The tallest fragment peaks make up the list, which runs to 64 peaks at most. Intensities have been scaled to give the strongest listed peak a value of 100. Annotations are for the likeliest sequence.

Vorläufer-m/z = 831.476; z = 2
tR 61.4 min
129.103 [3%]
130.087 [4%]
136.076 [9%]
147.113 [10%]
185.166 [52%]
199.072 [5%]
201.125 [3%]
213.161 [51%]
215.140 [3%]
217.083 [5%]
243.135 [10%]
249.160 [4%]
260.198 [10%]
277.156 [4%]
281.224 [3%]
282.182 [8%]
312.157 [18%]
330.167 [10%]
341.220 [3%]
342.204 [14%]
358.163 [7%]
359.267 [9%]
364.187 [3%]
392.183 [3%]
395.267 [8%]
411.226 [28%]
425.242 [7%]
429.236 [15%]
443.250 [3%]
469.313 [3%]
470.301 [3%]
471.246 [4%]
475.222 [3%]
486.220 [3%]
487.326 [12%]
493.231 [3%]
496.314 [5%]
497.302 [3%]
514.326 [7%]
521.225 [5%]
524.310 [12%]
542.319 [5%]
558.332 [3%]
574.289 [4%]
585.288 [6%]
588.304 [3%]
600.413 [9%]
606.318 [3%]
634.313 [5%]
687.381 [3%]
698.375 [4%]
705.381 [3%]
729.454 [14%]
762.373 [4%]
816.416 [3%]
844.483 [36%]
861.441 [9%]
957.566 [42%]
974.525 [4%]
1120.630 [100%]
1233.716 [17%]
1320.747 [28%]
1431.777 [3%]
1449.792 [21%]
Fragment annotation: 129.10 y1-H2O; 130.09 y1-NH3; 136.08 imm(Y); 147.11 y1; 185.17 a2; 199.07 internal ES-H2O; 201.13 internal SI; 213.16 b2; 215.14 internal LE-CO; 217.08 internal ES; 243.14 internal LE; 249.16 internal IY-CO; 260.20 y2; 277.16 internal IY; 312.16 internal LES-H2O; 330.17 internal LES; 341.22 internal LQV; 342.20 b3; 358.16 internal LDE; 359.27 y3; 364.19 internal SIY; 392.18 internal YLD; 411.23 b4-H2O; 429.24 b4; 443.25 internal LESI; 469.31 y4-H2O; 470.30 y4-NH3; 471.25 internal LDEL; 486.22 internal DELQ; 487.33 y4; 493.23 internal ESIY; 514.33 a5; 521.23 internal YLDE; 524.31 b5-H2O; 542.32 b5; 600.41 y5; 687.38 b6-H2O; 705.38 b6; 729.45 y6; 844.48 y7; 957.57 y8; 1120.63 y9; 1233.72 y10; 1320.75 y11; 1431.78 y12-H2O; 1449.79 y12
Ranked matches: {"VLESIYLDELQVIK": 0.99}
Modified residues: none | Chemical formula: C77H128N16O24 | Calculated mass: 1660.9287 Da | Bonds covered: 12 of 13 | From protein: E3 ubiquitin-protein ligase RNF25 (RNF25, Q96BH1) | Taxon: Homo sapiens | Observed mass: 1660.937 Da

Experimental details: Organism of origin: Homo sapiens. Spectra were acquired by HCD fragmentation.